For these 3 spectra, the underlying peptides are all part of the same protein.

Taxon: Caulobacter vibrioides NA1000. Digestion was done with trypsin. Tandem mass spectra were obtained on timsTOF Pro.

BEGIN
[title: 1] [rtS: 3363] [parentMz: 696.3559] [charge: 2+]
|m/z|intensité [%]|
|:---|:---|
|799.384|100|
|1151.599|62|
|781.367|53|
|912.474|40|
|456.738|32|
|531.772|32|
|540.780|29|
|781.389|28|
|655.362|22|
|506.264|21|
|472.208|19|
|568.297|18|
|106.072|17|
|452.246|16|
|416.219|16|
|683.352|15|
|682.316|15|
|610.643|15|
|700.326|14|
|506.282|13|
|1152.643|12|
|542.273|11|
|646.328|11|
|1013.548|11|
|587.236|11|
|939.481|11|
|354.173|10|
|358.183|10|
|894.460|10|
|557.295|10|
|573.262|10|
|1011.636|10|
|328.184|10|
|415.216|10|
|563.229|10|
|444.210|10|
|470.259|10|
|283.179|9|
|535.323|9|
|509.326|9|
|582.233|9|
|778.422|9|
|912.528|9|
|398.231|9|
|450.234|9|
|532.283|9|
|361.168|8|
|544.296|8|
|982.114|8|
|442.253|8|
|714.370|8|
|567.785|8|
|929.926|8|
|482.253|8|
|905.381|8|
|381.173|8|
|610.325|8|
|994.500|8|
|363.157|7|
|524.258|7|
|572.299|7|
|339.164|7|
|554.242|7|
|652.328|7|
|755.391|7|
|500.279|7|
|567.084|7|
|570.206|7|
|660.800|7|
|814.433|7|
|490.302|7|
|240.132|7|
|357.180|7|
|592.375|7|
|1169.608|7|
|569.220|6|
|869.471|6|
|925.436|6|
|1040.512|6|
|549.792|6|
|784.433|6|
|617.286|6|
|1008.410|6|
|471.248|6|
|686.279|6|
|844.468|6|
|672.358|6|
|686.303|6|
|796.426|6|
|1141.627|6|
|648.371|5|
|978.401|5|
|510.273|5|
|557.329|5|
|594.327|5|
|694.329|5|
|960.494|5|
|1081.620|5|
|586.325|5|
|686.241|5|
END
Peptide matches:
  EQVIDDVIVSAFG, 0.99
Assigned peaks:
339.164: b3-H2O
357.180: b3
381.173: y4
452.246: b4-H2O
470.259: b4
682.316: b6-H2O
700.326: b6
781.367: b7-H2O
799.384: b7
894.460: b8-H2O
912.474: b8
994.500: b9-NH3
1151.599: b11-H2O
1169.608: b11

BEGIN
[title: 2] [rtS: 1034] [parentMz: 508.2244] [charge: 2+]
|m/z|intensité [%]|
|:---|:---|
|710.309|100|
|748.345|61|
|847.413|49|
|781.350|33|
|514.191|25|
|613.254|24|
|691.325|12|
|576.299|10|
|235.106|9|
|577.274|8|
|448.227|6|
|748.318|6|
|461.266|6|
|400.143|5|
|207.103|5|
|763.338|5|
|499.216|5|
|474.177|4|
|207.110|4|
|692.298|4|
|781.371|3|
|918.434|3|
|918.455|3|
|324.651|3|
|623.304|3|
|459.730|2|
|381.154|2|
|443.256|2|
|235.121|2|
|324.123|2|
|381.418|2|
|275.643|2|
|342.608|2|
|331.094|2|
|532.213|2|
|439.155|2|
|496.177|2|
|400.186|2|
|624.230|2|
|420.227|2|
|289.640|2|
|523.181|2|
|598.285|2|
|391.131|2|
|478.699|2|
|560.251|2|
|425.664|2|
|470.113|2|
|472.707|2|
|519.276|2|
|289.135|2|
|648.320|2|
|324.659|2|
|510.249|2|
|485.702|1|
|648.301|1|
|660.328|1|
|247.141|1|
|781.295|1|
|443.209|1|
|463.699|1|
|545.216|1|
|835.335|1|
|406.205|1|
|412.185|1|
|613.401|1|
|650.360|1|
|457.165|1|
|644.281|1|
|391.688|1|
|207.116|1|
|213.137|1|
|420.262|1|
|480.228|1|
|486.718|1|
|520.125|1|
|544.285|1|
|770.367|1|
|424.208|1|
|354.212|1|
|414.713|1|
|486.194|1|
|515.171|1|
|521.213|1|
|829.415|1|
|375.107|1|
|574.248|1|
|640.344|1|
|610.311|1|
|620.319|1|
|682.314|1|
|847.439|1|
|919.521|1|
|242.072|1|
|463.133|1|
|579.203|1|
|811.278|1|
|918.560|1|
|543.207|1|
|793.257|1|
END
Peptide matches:
  AYAPVGGHED, 0.99
Assigned peaks:
207.110: a2
235.106: b2
400.143: y3
439.155: y4-H2O
448.227: internal PVGGH
457.165: y4
463.699: y9-H2O 2+
472.707: y9 2+
496.177: y5-H2O
499.216: precursor-H2O 2+
514.191: y5
577.274: internal PVGGHE
613.254: y6
692.298: y7-H2O
710.309: y7
763.338: y8-H2O
781.350: y8

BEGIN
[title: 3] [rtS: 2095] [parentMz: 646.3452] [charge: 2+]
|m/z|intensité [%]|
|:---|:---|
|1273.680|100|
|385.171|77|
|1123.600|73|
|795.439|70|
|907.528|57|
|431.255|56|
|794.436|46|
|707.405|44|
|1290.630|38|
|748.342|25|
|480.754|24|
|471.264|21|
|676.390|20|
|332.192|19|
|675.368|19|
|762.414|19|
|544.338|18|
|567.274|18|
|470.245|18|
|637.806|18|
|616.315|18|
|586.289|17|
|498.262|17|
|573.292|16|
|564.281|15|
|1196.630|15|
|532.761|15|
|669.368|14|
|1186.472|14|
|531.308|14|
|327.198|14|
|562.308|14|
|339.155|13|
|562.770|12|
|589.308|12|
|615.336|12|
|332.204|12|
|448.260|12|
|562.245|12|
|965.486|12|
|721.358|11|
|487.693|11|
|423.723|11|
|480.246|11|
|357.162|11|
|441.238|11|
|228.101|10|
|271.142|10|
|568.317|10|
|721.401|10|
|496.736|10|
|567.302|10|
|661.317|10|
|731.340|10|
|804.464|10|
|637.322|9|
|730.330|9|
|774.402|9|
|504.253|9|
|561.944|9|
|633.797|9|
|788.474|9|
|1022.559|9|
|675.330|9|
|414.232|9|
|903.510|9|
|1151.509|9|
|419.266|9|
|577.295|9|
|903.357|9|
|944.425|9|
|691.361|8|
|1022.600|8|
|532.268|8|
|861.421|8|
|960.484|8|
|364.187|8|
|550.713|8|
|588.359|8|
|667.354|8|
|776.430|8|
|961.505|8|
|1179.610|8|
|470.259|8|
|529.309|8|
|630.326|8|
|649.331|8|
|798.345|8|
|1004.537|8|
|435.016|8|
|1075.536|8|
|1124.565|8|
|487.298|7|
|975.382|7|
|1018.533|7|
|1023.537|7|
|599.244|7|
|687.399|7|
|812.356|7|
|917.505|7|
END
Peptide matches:
  PATDLSYLVNAK, 0.99
Assigned peaks:
332.192: y3
364.187: internal LSY
385.171: b4
414.232: y4-NH3
431.255: y4
470.259: a5
480.246: b5-H2O
498.262: b5
544.338: y5
562.308: y10 2+
567.274: b6-H2O
589.308: y11-NH3 2+
707.405: y6
730.330: b7-H2O
748.342: b7
776.430: y7-H2O
794.436: y7
861.421: b8
907.528: y8
1004.537: y9-H2O
1022.559: y9
1123.600: y10

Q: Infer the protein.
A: Bifunctional protein PutA (putA, A0A0H3C5Q1).

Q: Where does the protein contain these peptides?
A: PATDLSYLVNAK (368-379), AYAPVGGHED (441-450), EQVIDDVIVSAFG (805-817).

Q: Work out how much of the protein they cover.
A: Residue count: 35 covered of 1029 total (3%).